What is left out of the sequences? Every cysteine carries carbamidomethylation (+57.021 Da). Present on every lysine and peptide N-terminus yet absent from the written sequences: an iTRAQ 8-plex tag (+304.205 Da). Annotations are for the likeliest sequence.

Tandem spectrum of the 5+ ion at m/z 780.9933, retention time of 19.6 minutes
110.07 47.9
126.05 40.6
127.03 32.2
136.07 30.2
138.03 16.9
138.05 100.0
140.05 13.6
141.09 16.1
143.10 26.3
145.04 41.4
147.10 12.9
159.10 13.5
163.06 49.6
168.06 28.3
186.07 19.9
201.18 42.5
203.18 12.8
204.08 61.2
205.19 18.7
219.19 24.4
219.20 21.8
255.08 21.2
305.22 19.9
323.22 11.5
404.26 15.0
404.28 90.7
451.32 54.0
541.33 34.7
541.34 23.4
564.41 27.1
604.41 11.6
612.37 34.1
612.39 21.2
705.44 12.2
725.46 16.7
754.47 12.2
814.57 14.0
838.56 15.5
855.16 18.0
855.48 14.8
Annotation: none made
ID: no confident match

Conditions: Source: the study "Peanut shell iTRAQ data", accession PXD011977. The analysed material came from Arachis hypogaea. Recorded for this sample: run type: fraction series; material: shell; extract: high-pH reversed-phase peptide fraction; itraq channels: mixed treatment conditions. The peptides come from proteins digested with trypsin. The mass spectrometer was TripleTOF 5600.